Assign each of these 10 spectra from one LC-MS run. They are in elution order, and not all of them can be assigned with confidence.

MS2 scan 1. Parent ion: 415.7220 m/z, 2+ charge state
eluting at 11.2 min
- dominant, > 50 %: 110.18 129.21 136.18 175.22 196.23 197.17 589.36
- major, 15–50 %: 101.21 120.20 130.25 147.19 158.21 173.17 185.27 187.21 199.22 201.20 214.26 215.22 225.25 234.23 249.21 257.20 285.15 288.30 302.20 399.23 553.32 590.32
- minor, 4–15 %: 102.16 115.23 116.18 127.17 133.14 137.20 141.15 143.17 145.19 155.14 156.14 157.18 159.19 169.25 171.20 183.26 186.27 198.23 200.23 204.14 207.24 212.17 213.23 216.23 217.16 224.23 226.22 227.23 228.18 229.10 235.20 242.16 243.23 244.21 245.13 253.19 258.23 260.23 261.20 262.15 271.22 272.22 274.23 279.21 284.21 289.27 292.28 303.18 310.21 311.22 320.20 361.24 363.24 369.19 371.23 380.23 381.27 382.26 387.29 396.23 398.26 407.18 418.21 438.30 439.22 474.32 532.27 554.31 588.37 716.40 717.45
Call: QIGDELR, 0.40
Ion assignments: 175.22 [y1+], 288.30 [y2+], 532.27 [y4+], 589.36 [y5+], 242.16 [b2+], 158.21 [y1-NH3+], 224.23 [b2-H2O+], 225.25 [b2-NH3+], 396.23 [b4-H2O+], 101.21 [a1+], 214.26 [a2+], 271.22 [a3+ or y2-NH3+], 590.32 [y5+ isotope]

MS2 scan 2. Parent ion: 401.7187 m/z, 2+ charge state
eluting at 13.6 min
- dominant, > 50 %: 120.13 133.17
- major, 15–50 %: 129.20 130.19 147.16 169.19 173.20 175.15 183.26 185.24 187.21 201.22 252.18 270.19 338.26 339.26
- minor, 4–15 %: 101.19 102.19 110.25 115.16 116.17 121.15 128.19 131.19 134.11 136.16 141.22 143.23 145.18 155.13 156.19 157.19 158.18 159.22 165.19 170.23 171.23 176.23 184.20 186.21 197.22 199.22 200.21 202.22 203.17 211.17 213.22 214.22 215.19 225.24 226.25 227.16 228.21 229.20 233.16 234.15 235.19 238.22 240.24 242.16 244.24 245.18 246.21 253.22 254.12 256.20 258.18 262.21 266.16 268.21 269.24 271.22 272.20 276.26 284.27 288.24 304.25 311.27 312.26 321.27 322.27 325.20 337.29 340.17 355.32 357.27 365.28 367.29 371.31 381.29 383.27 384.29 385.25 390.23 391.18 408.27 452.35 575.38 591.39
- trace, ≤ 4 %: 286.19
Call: no reliable match

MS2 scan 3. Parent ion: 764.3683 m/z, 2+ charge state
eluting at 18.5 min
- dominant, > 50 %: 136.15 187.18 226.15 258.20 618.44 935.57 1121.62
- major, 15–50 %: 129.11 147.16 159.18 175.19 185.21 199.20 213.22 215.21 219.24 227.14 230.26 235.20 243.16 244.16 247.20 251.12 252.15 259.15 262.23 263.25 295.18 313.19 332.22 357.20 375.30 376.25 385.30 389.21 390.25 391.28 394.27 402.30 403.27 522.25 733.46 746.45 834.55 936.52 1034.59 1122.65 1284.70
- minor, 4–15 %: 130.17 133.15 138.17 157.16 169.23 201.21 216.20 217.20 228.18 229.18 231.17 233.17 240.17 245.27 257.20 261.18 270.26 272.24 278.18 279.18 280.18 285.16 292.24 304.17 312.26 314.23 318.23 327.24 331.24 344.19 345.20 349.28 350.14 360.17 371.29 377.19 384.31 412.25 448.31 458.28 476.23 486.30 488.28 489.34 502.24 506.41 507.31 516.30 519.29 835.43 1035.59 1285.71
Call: GSVYSVTTDVNTER, 0.99
Ion assignments: 175.19 [y1+], 304.17 [y2+], 519.29 [y4+], 618.44 [y5+], 733.46 [y6+], 834.55 [y7+], 935.57 [y8+], 1034.59 [y9+], 1121.62 [y10+], 1284.70 [y11+], 244.16 [b3+], 157.16 [y1-H2O+], 226.15 [b3-H2O+], 389.21 [b4-H2O+], 476.23 [b5-H2O+], 136.15 [imm. Y], 835.43 [y7+ isotope], 936.52 [y8+ isotope], 1035.59 [y9+ isotope], 1122.65 [y10+ isotope], 1285.71 [y11+ isotope]

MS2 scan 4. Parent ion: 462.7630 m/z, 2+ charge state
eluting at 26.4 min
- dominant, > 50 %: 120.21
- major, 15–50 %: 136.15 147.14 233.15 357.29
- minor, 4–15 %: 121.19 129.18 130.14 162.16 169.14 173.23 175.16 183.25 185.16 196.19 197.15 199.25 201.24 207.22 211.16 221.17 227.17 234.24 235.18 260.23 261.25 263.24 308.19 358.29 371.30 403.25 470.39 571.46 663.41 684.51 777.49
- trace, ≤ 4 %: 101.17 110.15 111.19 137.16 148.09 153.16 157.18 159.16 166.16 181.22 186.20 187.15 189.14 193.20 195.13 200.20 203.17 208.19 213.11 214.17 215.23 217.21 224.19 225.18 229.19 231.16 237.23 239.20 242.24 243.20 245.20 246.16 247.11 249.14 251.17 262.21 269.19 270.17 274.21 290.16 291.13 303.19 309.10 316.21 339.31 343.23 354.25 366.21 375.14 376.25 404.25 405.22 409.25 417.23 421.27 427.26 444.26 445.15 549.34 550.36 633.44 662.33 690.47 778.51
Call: FSGYIPIK, 0.98
Ion assignments: 147.14 [y1+], 260.23 [y2+], 357.29 [y3+], 470.39 [y4+], 633.44 [y5+], 690.47 [y6+], 777.49 [y7+], 129.18 [y1-H2O+], 217.21 [b2-H2O+], 274.21 [b3-H2O+], 550.36 [b5-H2O+], 207.22 [a2+], 136.15 [imm. Y], 358.29 [y3+ isotope]

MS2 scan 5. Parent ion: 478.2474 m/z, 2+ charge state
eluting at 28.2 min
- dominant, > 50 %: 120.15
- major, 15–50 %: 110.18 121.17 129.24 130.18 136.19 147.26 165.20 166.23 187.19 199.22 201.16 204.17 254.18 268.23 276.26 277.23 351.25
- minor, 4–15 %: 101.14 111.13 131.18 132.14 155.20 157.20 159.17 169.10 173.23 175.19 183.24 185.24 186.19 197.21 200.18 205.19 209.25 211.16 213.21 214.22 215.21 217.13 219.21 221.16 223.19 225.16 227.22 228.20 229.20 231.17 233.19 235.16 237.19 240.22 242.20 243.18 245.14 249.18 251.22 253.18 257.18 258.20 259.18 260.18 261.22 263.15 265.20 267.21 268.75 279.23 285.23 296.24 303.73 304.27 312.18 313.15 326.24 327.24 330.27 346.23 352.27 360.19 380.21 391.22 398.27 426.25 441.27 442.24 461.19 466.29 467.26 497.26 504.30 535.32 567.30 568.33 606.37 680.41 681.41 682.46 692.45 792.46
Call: FQITDFGK, 0.90
Ion assignments: 147.26 [y1+], 204.17 [y2+], 351.25 [y3+], 466.29 [y4+], 567.30 [y5+], 680.41 [y6+], 276.26 [b2+], 129.24 [y1-H2O+], 187.19 [y2-NH3+], 258.20 [b2-H2O+], 792.46 [b7-NH3+]

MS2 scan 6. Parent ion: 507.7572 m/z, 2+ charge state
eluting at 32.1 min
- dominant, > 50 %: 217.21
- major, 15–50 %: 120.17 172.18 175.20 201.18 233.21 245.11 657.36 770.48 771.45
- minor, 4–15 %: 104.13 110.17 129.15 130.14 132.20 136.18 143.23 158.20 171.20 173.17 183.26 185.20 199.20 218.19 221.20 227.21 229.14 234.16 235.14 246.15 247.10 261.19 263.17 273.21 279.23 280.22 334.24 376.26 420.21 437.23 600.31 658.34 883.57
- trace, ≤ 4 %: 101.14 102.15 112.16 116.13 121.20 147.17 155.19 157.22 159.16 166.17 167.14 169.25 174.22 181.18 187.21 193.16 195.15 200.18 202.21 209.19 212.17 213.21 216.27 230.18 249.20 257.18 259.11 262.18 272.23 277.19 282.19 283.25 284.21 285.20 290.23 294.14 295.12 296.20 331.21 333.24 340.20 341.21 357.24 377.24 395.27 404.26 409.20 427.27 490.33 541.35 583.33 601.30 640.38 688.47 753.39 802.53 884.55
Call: MIIGYFDR, 0.99
Ion assignments: 175.20 [y1+], 290.23 [y2+], 437.23 [y3+], 600.31 [y4+], 657.36 [y5+], 770.48 [y6+], 883.57 [y7+], 245.11 [b2+], 272.23 [y2-H2O+], 273.21 [y2-NH3+], 420.21 [y3-NH3+], 583.33 [y4-NH3+], 227.21 [b2-H2O+], 340.20 [b3-H2O+], 217.21 [a2+], 120.17 [imm. F], 136.18 [imm. Y], 601.30 [y4+ isotope], 658.34 [y5+ isotope], 771.45 [y6+ isotope], 884.55 [y7+ isotope]

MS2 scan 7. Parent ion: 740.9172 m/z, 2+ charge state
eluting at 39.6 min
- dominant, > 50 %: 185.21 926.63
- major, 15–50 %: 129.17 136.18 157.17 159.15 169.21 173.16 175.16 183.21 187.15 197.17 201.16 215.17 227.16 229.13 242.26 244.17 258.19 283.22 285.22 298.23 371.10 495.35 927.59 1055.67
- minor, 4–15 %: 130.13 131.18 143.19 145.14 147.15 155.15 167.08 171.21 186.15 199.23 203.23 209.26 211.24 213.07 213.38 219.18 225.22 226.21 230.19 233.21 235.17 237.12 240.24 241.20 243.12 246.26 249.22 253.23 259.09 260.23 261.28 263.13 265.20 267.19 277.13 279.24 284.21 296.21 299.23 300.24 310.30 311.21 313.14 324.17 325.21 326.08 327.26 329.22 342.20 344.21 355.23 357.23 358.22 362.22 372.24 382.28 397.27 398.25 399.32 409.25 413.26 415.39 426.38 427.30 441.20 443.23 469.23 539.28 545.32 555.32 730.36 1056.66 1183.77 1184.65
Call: AILQEPVGQIWAR, 0.99
Ion assignments: 175.16 [y1+], 246.26 [y2+], 545.32 [y4+], 926.63 [y8+], 1055.67 [y9+], 1183.77 [y10+], 185.21 [b2+], 298.23 [b3+], 426.38 [b4+], 555.32 [b5+], 409.25 [b4-NH3+], 157.17 [a2+], 159.15 [imm. W], 927.59 [y8+ isotope], 1056.66 [y9+ isotope], 1184.65 [y10+ isotope]

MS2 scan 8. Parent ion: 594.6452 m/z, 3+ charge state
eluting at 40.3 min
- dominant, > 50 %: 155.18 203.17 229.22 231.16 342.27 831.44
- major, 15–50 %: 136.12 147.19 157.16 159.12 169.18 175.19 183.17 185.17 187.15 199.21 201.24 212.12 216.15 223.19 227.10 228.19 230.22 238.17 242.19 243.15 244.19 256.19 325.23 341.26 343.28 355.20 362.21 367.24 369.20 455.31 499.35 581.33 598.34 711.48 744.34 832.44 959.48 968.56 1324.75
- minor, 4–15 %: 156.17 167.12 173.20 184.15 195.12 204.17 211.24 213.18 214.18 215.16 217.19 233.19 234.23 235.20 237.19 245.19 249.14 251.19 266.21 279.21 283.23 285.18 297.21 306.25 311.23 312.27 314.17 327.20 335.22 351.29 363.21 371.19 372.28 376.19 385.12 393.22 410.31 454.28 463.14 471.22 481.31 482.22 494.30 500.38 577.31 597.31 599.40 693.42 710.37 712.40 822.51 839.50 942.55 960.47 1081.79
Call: VMVQDQLEQLVHGASK, 0.99
Ion assignments: 147.19 [y1+], 234.23 [y2+], 362.21 [y4+], 499.35 [y5+], 598.34 [y6+], 711.48 [y7+], 839.50 [y8+], 968.56 [y9+], 1324.75 [y12+], 231.16 [b2+], 216.15 [y2-H2O+], 481.31 [y5-H2O+], 581.33 [y6-NH3+], 693.42 [y7-H2O+], 203.17 [a2+], 363.21 [y4+ isotope], 500.38 [y5+ isotope], 599.40 [y6+ isotope], 712.40 [y7+ isotope]

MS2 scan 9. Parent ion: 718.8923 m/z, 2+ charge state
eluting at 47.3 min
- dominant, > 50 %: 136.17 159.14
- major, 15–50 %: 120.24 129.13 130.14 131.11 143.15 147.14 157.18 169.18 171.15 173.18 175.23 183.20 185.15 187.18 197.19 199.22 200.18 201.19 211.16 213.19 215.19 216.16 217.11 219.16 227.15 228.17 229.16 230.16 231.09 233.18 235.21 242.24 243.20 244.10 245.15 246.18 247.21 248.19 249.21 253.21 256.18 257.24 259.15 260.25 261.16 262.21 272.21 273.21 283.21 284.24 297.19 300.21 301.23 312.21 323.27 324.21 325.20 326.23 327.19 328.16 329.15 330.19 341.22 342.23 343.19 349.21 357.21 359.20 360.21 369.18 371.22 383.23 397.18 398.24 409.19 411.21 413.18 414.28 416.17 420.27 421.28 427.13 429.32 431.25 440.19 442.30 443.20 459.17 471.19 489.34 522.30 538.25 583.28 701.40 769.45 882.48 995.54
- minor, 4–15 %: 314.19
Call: AALWILGEYATTK, 0.99
Ion assignments: 147.14 [y1+], 248.19 [y2+], 349.21 [y3+], 420.27 [y4+], 583.28 [y5+], 769.45 [y7+], 882.48 [y8+], 995.54 [y9+], 143.15 [b2+], 256.18 [b3+], 442.30 [b4+], 129.13 [y1-H2O+], 230.16 [y2-H2O+], 414.28 [a4+], 136.17 [imm. Y], 159.14 [imm. W]

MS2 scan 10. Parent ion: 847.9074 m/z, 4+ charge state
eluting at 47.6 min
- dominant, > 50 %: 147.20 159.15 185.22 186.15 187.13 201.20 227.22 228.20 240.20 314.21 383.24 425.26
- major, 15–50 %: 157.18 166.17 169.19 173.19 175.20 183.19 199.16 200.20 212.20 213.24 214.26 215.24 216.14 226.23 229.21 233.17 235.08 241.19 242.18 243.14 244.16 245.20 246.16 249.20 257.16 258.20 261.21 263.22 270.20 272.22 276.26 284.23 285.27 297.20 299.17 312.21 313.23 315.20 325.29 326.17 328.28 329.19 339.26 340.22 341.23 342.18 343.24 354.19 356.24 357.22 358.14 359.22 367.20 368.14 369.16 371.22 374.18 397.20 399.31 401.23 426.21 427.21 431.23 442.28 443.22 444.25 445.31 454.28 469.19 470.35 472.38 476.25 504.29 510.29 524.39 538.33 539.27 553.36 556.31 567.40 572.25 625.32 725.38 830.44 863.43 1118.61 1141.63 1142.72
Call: unassigned

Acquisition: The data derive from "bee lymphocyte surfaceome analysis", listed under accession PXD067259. Sampled organism(s): Apis mellifera. Hemolymph hemocytes pelleted, washed with EDTA-DPBS or EDTA-ABC, cell-surface shaving with trypsin 1 h at 37°C, supernatant further digested 16 h, Omix tip cleanup; nano LC (uPAC column) on Orbitrap Exploris 240, 60 min DDA shotgun. Conditions of this sample: material: hemocytes; extract: cell-surface tryptic shaving peptides. Protease used: trypsin. Instrument: Orbitrap Exploris 240; fragmentation: HCD. The fragment scans are low resolution (about ±0.5 m/z).